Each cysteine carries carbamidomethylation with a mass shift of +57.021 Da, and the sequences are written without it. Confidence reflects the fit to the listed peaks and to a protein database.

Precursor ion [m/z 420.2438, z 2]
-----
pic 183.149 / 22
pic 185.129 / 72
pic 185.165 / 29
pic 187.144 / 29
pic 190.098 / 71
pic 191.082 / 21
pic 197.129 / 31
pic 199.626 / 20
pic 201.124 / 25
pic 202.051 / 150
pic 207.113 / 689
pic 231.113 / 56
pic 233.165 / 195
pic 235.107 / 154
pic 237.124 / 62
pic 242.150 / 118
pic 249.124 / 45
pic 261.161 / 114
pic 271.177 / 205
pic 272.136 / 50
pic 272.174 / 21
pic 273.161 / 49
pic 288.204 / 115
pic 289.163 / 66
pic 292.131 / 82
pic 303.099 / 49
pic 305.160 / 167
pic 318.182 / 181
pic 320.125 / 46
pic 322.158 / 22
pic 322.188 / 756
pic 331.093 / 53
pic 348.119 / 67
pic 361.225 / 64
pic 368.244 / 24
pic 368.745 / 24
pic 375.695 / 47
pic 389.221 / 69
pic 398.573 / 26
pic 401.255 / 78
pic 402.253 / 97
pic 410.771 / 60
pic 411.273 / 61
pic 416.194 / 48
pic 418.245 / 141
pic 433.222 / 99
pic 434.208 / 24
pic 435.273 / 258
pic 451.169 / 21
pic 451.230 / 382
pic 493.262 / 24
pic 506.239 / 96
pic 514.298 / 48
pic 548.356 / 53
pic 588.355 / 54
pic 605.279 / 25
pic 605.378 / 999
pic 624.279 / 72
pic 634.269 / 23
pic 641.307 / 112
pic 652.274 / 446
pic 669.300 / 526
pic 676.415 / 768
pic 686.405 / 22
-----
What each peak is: 288.204 (y2+) | 435.273 (y3+) | 548.356 (y4+) | 605.378 (y5+) | 676.415 (y6+) | 235.107 (b2+) | 292.131 (b3+) | 271.177 (y2-NH3+) | 418.245 (y3-NH3+) | 588.355 (y5-NH3+) | 207.113 (a2+) | 233.165 (int(LF-CO)) | 242.150 (int(AGL)) | 261.161 (int(LF)) | 318.182 (int(GLF)) | 389.221 (int(AGLF))
Suggested sequence: YAGLFIR (99%)
Modified residues: none | Monoisotopic mass: 838.4701 Da | Error: +3.5 ppm | Bond coverage: 5 of 6 | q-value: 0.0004 | Cleavage: one end was not made by the enzyme

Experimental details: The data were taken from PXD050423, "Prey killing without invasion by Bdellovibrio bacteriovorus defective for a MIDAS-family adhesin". Experimental condition: organism: Escherichia coli prey with Bdellovibrio bacteriovorus predator; strain: B. bacteriovorus HD100 Δbd0875 on E. coli S17-1; material: empty bdelloplasts enriched by Percoll gradient; genotype: predator deletion of bd0875 (MIDAS adhesin). Peptides were generated by digestion with trypsin. The instrument was Q Exactive, and the fragmentation method was HCD.